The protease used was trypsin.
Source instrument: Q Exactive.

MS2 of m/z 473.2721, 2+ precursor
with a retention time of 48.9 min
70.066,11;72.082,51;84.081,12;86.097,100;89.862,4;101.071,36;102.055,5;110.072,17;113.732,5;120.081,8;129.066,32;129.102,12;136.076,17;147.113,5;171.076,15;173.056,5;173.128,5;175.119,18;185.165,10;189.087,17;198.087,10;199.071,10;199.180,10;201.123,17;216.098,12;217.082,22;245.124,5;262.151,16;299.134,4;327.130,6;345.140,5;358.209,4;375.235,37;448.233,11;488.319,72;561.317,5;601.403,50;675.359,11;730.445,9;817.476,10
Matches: {"GASEIILSR": 0.99}
Calculated monoisotopic mass: 944.5291 Da
Precursor mass error: +0.6 ppm
Measured neutral mass: 944.530 Da
Order not fixed by the main ion series: G1-A2
Fragment ions: imm L/I (86.097) | a2 (101.071) | imm E (102.055) | b2 (129.066) | LS-CO internal (173.128) | y1 (175.119) | SE-CO internal (189.087) | b3-H2O (198.087) | SE-H2O internal (199.071) | LS internal (201.123) | b3 (216.098) | SE internal (217.082) | y2-NH3 (245.124) | y2 (262.151) | b4-H2O (327.130) | b4 (345.140) | y3-NH3 (358.209) | y3 (375.235) | y4 (488.319) | y5 (601.403) | y6 (730.445) | y7 (817.476)